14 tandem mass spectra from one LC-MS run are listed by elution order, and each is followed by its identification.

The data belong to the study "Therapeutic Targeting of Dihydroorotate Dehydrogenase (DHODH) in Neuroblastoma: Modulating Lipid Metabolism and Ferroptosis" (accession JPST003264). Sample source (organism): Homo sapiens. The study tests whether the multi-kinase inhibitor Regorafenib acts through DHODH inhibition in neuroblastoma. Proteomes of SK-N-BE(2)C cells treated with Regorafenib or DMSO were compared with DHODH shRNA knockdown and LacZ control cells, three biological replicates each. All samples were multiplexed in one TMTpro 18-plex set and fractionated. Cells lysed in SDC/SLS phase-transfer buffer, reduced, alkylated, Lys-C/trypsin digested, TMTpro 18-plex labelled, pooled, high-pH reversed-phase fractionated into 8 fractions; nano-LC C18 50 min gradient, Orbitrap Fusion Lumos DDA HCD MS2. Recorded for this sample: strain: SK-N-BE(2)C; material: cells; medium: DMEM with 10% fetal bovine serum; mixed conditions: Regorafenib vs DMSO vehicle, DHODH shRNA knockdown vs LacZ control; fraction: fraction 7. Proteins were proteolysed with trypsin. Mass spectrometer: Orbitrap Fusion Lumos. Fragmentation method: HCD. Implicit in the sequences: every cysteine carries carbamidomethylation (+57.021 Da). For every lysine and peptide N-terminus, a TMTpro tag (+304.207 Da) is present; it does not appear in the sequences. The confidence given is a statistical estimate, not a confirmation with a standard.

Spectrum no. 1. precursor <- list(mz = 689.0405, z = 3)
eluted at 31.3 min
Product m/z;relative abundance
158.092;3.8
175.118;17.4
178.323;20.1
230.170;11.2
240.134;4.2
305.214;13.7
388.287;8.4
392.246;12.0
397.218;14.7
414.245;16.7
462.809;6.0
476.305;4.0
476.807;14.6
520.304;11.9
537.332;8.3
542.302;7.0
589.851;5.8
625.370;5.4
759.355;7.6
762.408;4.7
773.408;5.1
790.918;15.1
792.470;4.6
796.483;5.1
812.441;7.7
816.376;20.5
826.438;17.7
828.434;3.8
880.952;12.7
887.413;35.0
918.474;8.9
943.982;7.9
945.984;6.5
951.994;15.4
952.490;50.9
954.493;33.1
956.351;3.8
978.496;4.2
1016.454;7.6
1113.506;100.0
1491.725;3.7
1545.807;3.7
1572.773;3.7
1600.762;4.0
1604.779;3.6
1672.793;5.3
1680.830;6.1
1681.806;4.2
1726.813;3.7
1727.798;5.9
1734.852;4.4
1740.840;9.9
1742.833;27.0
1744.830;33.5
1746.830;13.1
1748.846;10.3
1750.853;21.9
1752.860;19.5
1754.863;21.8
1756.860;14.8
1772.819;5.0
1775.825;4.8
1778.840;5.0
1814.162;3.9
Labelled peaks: y1 +R = 175.118, y4 +PAA = 414.245, y6 +GA = 542.302, y8 +GC = 759.355, y9 +G = 816.376, y10 +A = 887.413, y11 +E = 1016.454, y12 +P = 1113.506, y13 +K = 1545.807, y13 2+ = 773.408, b1 +S = 392.246, b2 +Q = 520.304, b3 2+ +K = 476.807, b5 2+ +PE = 589.851, b6 2+ +A = 625.370, b9 2+ +GGC = 762.408, b10 2+ +G = 790.918, b11 2+ +A = 826.438, y1-NH3 = 158.092, y4-NH3 = 397.218, y14-H2O 2+ = 828.434, int. APA = 240.134, whole tag = 305.214
Possible sequences:
  SQKPEAGGCGAPAAR - confident, 99%
Chemical formula: C74[13C]14H147N23[15N]4O27S
Bond coverage: 11 of 14
Protein: TBC1 domain family member 4 (TBC1D4, O60343)
Measured neutral mass: 2064.100 Da

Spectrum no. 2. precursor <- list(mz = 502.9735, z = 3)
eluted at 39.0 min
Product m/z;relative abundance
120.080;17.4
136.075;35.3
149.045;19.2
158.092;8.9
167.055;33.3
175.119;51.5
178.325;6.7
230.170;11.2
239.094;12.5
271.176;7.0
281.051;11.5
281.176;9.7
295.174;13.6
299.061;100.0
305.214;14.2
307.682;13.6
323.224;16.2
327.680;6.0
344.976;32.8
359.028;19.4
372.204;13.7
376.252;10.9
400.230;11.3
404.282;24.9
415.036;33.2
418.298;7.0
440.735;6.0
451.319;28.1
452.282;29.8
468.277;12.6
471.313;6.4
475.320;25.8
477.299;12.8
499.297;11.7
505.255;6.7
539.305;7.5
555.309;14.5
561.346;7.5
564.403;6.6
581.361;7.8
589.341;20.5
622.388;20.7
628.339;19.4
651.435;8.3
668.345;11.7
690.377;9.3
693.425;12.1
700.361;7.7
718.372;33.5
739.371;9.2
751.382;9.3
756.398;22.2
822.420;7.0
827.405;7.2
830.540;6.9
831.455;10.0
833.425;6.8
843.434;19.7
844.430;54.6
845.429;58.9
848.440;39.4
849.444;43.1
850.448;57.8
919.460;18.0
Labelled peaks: y1 +K = 451.319, y2 +L = 564.403, y3 +S = 651.435, b2 +TA = 477.299, b3 2+ +H = 307.682, b4 2+ +E = 372.204, whole tag = 305.214
Possible sequences:
  TAHEISLK - fairly confident, 90%
Chemical formula: C55[13C]14H117N13[15N]4O19
Bond coverage: 6 of 7
Protein: Nuclear receptor corepressor 1 (NCOR1, O75376)
Measured neutral mass: 1505.899 Da

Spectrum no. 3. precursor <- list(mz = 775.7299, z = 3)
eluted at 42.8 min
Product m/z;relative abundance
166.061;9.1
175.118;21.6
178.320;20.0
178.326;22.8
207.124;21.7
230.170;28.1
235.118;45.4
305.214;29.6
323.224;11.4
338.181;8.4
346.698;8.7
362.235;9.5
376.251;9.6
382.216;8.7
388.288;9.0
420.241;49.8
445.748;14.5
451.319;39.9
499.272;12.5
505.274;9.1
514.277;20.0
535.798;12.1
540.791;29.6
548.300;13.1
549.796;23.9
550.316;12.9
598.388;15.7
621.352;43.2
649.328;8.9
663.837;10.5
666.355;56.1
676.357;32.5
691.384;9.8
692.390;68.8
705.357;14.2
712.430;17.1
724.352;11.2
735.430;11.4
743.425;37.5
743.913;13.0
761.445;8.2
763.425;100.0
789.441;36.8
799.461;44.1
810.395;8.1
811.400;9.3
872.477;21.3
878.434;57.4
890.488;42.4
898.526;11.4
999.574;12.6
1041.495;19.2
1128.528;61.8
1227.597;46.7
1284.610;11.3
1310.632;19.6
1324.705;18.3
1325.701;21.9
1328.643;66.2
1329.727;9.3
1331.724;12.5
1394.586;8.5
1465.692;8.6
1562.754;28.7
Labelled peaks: y1 +R = 175.118, y2 +Y = 338.181, y5 +NLT = 666.355, y7 +PD = 878.434, y8 +Y = 1041.495, y9 +S = 1128.528, y10 +V = 1227.597, y11 +T = 1328.643, y12 +H = 1465.692, y13 +P = 1562.754, b1 +A = 376.251, b3 +SS = 550.316, b4 +A = 621.352, b5 +A = 692.390, b6 +A = 763.425, b8 2+ +PH = 499.272, b9 2+ +T = 549.796, y5-NH3 = 649.328, y11-H2O = 1310.632, y12-H2O 2+ = 724.352, b9-H2O 2+ = 540.791, a6 = 735.430, int. PH-CO = 207.124, int. PH = 235.118, whole tag = 305.214
Possible sequences:
  ASSAAAPHTVSYPDNLTYR - confident, 99%
Chemical formula: C96[13C]7H158N26[15N]2O33
Bond coverage: 14 of 18
Protein: Diacylglycerol O-acyltransferase 1 (DGAT1, O75907)
Measured neutral mass: 2324.168 Da

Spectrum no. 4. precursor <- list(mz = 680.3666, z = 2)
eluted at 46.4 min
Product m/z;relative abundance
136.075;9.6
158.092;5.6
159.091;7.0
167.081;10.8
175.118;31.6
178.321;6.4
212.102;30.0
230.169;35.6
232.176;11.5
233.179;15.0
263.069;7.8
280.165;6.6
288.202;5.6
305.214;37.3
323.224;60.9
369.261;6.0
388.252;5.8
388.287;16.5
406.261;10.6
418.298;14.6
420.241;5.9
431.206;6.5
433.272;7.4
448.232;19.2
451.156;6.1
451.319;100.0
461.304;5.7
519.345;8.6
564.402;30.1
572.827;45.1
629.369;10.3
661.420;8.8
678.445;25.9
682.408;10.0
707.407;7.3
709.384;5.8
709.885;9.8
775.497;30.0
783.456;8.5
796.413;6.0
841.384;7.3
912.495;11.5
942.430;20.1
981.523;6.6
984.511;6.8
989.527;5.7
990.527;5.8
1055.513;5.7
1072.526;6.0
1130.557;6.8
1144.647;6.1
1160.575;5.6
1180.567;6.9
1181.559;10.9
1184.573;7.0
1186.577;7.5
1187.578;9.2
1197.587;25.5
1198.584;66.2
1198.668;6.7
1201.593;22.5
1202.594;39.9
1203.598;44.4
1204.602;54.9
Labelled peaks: y1 +R = 175.118, y2 +L = 288.202, y3 +C = 448.232, y6 +YTE = 841.384, y7 +T = 942.430, b1 +L = 418.298, b2 +T = 519.345, b3 +Y = 682.408, b4 +T = 783.456, b5 +E = 912.495, b6 +C = 1072.526, y1-NH3 = 158.092, y3-NH3 = 431.206, Imm-Y = 136.075, whole tag = 305.214
Possible sequences:
  LTYTECLR - confident, 99%
Chemical formula: C53[13C]7H99N13[15N]2O18S
Bond coverage: 7 of 7
Protein: Serine-protein kinase ATM (ATM, Q13315)
Measured neutral mass: 1358.719 Da

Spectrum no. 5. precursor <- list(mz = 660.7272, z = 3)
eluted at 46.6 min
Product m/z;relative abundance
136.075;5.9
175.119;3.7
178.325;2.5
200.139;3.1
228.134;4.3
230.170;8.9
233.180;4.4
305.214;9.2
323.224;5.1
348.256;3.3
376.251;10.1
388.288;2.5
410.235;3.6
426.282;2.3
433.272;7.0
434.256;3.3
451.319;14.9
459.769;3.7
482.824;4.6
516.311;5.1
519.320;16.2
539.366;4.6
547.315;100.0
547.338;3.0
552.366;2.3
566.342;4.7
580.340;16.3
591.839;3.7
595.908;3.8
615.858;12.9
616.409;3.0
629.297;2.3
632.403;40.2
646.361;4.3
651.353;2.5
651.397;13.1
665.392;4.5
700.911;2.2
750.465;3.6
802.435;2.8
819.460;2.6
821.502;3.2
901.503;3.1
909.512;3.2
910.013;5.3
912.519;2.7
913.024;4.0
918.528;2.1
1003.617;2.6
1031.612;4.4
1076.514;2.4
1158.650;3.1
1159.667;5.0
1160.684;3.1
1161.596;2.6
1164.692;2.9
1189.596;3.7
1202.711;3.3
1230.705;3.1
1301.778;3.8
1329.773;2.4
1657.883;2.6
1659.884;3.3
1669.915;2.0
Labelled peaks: y1 +K = 451.319, y3 +AE = 651.397, y4 +V = 750.465, y5 +A = 821.502, b4 = 819.460, b4 2+ = 410.235, b5 +V = 918.528, b5 2+ = 459.769, b6 +L = 1031.612, b6 2+ = 516.311, b7 +Q = 1159.667, b7 2+ = 580.340, b8 +A = 1230.705, b8 2+ = 615.858, b9 +V = 1329.773, b9 2+ = 665.392, b10 2+ +A = 700.911, b4-NH3 = 802.435, b5-NH3 = 901.503, a6 = 1003.617, a8 = 1202.711, a9 = 1301.778, whole tag = 305.214
Possible sequences:
  RTQEVLQAVAEK - confident, 99%
Chemical formula: C74[13C]14H152N20[15N]4O26
Bond coverage: 8 of 11
Protein: A-kinase anchor protein 12 (AKAP12, Q02952)
Measured neutral mass: 1979.160 Da

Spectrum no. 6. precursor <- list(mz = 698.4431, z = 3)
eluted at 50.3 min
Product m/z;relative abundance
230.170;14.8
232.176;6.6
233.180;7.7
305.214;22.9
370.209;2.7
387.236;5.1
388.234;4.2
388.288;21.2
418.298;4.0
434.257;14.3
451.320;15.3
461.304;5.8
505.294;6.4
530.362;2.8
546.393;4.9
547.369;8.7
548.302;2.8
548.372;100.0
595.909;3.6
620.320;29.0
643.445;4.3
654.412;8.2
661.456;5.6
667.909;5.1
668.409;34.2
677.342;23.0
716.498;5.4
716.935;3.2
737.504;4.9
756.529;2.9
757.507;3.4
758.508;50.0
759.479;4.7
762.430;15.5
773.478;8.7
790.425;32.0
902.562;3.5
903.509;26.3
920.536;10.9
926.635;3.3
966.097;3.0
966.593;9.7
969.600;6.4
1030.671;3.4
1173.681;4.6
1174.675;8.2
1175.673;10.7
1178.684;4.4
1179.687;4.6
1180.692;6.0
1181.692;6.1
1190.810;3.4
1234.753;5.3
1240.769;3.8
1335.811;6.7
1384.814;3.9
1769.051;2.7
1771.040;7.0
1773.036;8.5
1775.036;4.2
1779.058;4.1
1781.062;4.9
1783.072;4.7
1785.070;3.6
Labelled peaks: y1 +K = 451.320, y2 +P = 548.372, y3 +L = 661.456, y4 +P = 758.508, y5 +K = 1190.810, y5 2+ = 595.909, y8 2+ +GIL = 737.504, b1 +E = 434.257, b2 +A = 505.294, b3 +D = 620.320, b4 +G = 677.342, b5 +I = 790.425, b6 +L = 903.509, b7 +K = 1335.811, b7 2+ = 668.409, b8 2+ +P = 716.935, b9 2+ +L = 773.478, y2-H2O = 530.362, y3-H2O = 643.445, a5 = 762.430, int. LK = 546.393, int. GILK = 716.498, int. ILKP = 756.529, whole tag = 305.214
Possible sequences:
  EADGILKPLPK - confident, 99%
Chemical formula: C78[13C]21H168N16[15N]6O25
Bond coverage: 10 of 10
Protein: Alanine--tRNA ligase, cytoplasmic (AARS1, P49588)
Measured neutral mass: 2092.307 Da

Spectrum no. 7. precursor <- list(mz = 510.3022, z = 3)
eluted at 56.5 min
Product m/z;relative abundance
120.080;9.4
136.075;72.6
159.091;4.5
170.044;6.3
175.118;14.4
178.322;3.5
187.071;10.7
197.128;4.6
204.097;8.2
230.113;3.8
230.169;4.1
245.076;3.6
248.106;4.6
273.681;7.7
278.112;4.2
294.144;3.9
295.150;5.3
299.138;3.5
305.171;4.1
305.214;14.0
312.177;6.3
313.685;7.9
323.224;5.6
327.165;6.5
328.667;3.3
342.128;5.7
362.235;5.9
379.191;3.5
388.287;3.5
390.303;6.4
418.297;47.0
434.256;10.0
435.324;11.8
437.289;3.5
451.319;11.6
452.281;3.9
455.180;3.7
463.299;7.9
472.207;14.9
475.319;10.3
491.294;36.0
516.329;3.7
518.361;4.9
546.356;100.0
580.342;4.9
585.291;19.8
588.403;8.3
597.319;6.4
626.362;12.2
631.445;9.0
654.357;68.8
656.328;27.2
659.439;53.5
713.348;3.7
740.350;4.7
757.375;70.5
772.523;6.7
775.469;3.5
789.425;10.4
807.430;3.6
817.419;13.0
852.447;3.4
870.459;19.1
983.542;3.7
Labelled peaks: y1 +R = 175.118, y2 +H = 312.177, y3 +C = 472.207, y4 +L = 585.291, y5 +A = 656.328, y5 2+ = 328.667, y6 +T = 757.375, y6 2+ = 379.191, y7 +L = 870.459, y8 +I = 983.542, b1 +L = 418.297, b2 +Q = 546.356, b3 +I = 659.439, b4 +L = 772.523, y2-NH3 = 295.150, y3-NH3 = 455.180, y6-NH3 = 740.350, y7-H2O = 852.447, a1 = 390.303, a2 = 518.361, a3 = 631.445, whole tag = 305.214
Possible sequences:
  LQILTALCHR - confident, 99%
Chemical formula: C61[13C]7H118N18[15N]2O17S
Bond coverage: 9 of 9
Protein: Tyrosine-protein kinase BAZ1B (BAZ1B, Q9UIG0)
Measured neutral mass: 1527.885 Da

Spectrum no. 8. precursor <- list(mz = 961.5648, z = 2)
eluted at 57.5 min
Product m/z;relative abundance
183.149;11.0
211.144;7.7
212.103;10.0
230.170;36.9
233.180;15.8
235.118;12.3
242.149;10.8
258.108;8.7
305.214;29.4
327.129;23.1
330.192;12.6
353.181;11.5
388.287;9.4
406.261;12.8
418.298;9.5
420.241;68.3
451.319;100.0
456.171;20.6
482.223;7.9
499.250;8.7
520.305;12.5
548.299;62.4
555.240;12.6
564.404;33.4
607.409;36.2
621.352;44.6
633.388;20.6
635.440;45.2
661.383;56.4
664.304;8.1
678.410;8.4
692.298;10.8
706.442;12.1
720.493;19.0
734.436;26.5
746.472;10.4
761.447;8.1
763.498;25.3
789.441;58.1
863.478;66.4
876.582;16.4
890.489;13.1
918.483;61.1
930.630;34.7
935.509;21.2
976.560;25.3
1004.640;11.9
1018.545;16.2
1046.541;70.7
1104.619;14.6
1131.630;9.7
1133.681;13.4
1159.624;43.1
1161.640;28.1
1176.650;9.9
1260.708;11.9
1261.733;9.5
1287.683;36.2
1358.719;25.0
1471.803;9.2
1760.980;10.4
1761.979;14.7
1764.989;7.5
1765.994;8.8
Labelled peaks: y1 +K = 451.319, y2 +L = 564.404, y3 +A = 635.440, y4 +Q = 763.498, y5 +L = 876.582, y6 +Q = 1004.640, y7 +E = 1133.681, y8 +Q = 1261.733, b1 +D = 420.241, b2 +Q = 548.299, b3 +L = 661.383, b4 +Q = 789.441, b5 +E = 918.483, b6 +Q = 1046.541, b7 +L = 1159.624, b8 +Q = 1287.683, b9 +A = 1358.719, b10 +L = 1471.803, y4-NH3 = 746.472, a2 = 520.305, a3 = 633.388, a4 = 761.447, a5 = 890.489, a6 = 1018.545, a7 = 1131.630, int. QL = 242.149, int. QE = 258.108, int. QLQE = 499.250, whole tag = 305.214
Possible sequences:
  DQLQEQLQALK - confident, 99%
Chemical formula: C72[13C]14H146N18[15N]4O26
Bond coverage: 10 of 10
Protein: Nuclear mitotic apparatus protein 1 (NUMA1, Q14980)
Measured neutral mass: 1921.115 Da

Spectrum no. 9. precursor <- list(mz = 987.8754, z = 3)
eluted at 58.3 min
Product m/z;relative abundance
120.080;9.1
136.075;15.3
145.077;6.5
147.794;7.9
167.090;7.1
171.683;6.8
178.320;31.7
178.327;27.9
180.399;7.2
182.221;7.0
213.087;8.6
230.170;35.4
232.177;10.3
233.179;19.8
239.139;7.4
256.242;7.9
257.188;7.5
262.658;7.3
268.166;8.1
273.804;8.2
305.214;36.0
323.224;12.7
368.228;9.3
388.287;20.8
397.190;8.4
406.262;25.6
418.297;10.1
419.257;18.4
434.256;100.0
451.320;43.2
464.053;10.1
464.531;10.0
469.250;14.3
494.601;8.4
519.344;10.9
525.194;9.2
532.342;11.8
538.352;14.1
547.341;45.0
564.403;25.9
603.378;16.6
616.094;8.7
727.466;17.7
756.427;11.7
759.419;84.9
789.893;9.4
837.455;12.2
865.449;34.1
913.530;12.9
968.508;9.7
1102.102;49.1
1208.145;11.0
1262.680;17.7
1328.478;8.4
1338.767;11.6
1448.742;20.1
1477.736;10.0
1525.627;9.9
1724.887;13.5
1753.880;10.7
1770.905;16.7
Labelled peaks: y1 +K = 451.320, y2 +L = 564.403, y3 +Y = 727.466, y5 +GE = 913.530, y10 = 1338.767, y18 2+ = 1102.102, y20 2+ +PD = 1208.145, b1 +E = 434.256, b2 +L = 547.341, b4 +PD = 759.419, b16 2+ = 968.508, a1 = 406.262, a2 = 519.344, int. PD = 213.087, int. PLG = 268.166, int. PSQR = 469.250, Imm-Y = 136.075, whole tag = 305.214
Possible sequences:
  ELPDPSQRPLGEPSAGLGEYLK - fairly confident, 90%
Chemical formula: C120[13C]14H215N29[15N]4O41
Bond coverage: 9 of 21
Protein: Chromobox protein homolog 8 (CBX8, Q9HC52)
Measured neutral mass: 2960.604 Da

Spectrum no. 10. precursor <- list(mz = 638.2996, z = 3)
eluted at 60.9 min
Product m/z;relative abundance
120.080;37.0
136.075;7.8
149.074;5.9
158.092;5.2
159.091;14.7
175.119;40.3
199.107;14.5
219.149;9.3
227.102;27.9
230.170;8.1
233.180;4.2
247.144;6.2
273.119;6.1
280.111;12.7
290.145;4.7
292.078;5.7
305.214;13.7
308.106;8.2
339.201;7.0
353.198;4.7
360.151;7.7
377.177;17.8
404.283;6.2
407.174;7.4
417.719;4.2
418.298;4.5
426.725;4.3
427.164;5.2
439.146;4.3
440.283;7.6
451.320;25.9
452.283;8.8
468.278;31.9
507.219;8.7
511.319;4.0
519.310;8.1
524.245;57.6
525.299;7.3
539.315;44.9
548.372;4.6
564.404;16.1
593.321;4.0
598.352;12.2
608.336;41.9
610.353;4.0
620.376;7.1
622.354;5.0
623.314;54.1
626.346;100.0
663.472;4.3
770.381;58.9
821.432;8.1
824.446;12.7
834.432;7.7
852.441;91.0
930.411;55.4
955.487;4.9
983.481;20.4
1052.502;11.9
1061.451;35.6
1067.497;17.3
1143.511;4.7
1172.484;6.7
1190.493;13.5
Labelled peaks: y1 +R = 175.119, y2 +D = 290.145, y3 +S = 377.177, y4 +F = 524.245, y5 +V = 623.314, y6 +F = 770.381, y7 +C = 930.411, y8 +M = 1061.451, y9 +E = 1190.493, b1 +Y = 468.278, b2 +A = 539.315, b3 +S = 626.346, b5 +PE = 852.441, b6 +M = 983.481, b7 +C = 1143.511, y1-NH3 = 158.092, y2-NH3 = 273.119, y3-NH3 = 360.151, y4-NH3 = 507.219, y9-H2O = 1172.484, b3-H2O = 608.336, b5-H2O = 834.432, a1 = 440.283, a2 = 511.319, a3 = 598.352, a5 = 824.446, a6 = 955.487, int. PE-CO = 199.107, int. FV-CO = 219.149, int. PE = 227.102, int. FV = 247.144, int. CF-CO = 280.111, int. MC = 292.078, int. CF = 308.106, int. CFV = 407.174, int. MCF = 439.146, Imm-F = 120.080, Imm-Y = 136.075, whole tag = 305.214
Possible sequences:
  YASPEMCFVFSDR - confident, 99%
Chemical formula: C79[13C]7H126N18[15N]2O25S2
Bond coverage: 12 of 12
Protein: Adenylosuccinate lyase (ADSL, P30566)
Measured neutral mass: 1911.877 Da

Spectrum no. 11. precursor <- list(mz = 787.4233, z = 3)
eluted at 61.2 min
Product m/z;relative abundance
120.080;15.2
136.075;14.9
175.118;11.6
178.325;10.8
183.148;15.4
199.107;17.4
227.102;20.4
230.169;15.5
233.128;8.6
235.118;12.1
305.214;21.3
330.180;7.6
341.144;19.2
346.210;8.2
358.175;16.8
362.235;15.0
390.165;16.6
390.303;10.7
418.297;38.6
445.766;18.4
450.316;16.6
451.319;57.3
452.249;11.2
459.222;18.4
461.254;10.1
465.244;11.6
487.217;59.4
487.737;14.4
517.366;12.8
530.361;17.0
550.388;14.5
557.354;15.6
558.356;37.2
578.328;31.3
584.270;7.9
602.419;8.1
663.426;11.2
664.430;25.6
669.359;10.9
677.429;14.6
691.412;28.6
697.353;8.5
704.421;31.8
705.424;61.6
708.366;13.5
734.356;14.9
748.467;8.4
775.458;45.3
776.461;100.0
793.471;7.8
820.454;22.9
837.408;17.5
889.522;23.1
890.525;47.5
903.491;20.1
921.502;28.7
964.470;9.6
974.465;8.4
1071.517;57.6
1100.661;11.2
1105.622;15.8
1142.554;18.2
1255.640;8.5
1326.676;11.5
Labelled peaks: y1 +R = 175.118, y5 = 708.366, y6 +E = 837.408, y7 +H = 974.465, y7 2+ = 487.737, y8 +P = 1071.517, y9 +A = 1142.554, y10 +L = 1255.640, y11 +A = 1326.676, b1 +C = 465.244, b2 +L = 578.328, b3 +L = 691.412, b4 +E = 820.454, b5 +T = 921.502, b7 +LA = 1105.622, b5-H2O = 903.491, Imm-Y = 136.075, whole tag = 305.214
Possible sequences:
  CLLETLALAPHEEYIQR - confident, 99%
Chemical formula: C99[13C]7H171N25[15N]2O31S
Bond coverage: 13 of 16
Protein: Protein O-mannosyl-transferase TMTC3 (TMTC3, Q6ZXV5)
Measured neutral mass: 2359.248 Da
Likely co-fragmented peptide: GPVFAPPYEPLPENVK/3 at m/z 788.11, with y1 = 451.319, y2 = 550.388, b3 = 558.356, y3 = 664.430, b4 = 705.424, b5 = 776.461, y4 = 793.471, y5 = 890.525, y7 = 1100.661

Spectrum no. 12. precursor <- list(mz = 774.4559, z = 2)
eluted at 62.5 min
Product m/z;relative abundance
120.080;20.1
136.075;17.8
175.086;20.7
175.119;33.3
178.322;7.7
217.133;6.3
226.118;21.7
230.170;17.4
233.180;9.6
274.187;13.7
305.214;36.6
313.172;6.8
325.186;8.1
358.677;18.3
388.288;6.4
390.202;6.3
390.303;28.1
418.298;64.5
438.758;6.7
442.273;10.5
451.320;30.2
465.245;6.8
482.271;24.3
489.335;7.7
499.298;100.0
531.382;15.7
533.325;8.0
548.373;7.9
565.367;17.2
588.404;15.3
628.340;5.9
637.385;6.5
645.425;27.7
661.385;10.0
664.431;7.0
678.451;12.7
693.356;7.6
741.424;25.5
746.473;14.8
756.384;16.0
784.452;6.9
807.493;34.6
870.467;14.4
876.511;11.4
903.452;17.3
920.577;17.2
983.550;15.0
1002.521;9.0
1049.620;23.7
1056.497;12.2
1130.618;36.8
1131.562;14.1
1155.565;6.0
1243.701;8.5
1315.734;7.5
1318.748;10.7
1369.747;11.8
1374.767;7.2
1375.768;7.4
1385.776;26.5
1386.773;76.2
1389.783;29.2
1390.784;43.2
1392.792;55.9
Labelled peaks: y1 +R = 175.119, y2 +V = 274.187, y4 +PQ = 499.298, y5 +E = 628.340, y6 +L = 741.424, y7 +E = 870.467, y8 +L = 983.550, y9 +F = 1130.618, b1 +L = 418.298, b2 +F = 565.367, b3 +L = 678.451, b4 +E = 807.493, b5 +L = 920.577, b6 +E = 1049.620, y4-NH3 = 482.271, a1 = 390.303, int. PQV = 325.186, int. FLE = 390.202, Imm-F = 120.080, whole tag = 305.214
Possible sequences:
  LFLELEPQVR - confident, 99%
Chemical formula: C66[13C]7H119N15[15N]2O19
Bond coverage: 8 of 9
Protein: COP9 signalosome complex subunit 1 (GPS1, Q13098)
Measured neutral mass: 1546.897 Da

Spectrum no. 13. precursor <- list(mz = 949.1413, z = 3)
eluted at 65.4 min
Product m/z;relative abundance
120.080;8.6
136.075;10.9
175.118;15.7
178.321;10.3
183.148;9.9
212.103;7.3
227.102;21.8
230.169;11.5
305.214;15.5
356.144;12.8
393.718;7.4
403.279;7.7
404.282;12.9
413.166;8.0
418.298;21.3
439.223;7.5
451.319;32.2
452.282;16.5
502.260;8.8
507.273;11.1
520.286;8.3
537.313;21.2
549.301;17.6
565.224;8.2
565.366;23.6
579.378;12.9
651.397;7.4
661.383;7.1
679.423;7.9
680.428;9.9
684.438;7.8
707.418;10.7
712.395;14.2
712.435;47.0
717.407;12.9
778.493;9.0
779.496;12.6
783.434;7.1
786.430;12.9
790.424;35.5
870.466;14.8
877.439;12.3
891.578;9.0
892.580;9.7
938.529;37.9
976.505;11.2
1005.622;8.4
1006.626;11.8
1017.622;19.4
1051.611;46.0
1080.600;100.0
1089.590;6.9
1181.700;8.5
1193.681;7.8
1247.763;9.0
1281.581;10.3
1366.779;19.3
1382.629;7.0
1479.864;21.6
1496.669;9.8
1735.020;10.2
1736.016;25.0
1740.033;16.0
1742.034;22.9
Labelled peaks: y1 +R = 175.118, y10 = 1281.581, y11 +T = 1382.629, y12 +N = 1496.669, b2 +SD = 507.273, b4 +PL = 717.407, b5 +C = 877.439, b6 +V = 976.505, b7 +L = 1089.590, Imm-F = 120.080, Imm-Y = 136.075, whole tag = 305.214
Possible sequences:
  SDPLCVLFLNTSGQQWYEVER - fairly confident, 90%
Chemical formula: C121[13C]7H194N30[15N]2O39S
Bond coverage: 9 of 20
Protein: Copine-3 (CPNE3, O75131)
Measured neutral mass: 2844.402 Da

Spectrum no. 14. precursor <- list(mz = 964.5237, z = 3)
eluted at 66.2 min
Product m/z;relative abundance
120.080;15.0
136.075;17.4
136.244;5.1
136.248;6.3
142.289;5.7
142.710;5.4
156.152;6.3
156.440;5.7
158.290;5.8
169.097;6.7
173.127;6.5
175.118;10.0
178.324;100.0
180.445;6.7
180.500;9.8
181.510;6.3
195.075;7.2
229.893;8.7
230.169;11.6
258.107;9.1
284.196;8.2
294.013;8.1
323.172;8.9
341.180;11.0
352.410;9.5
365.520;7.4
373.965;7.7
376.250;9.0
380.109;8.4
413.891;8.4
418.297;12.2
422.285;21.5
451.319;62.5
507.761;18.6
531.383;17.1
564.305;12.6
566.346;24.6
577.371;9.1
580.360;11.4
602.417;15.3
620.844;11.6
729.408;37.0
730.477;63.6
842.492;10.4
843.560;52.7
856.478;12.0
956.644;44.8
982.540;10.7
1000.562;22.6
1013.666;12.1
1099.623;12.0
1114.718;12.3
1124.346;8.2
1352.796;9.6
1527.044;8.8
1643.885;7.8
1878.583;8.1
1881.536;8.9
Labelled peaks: y1 +K = 451.319, y2 +D = 566.346, y3 +Y = 729.408, y4 +L = 842.492, y6 +GT = 1000.562, y7 +V = 1099.623, b1 +L = 418.297, b2 +L = 531.383, b3 +A = 602.417, b4 +Q = 730.477, b5 +L = 843.560, b6 +L = 956.644, b7 +G = 1013.666, b8 +T = 1114.718, b13-H2O = 1643.885, int. LLG = 284.196, Imm-Y = 136.075
Possible sequences:
  LLAQLLGTSEEDSMVGTLYDK - confident, 99%
Chemical formula: C115[13C]14H213N25[15N]4O42S
Bond coverage: 14 of 20
Protein: MYG1 exonuclease (MYG1, Q9HB07)
Measured neutral mass: 2890.549 Da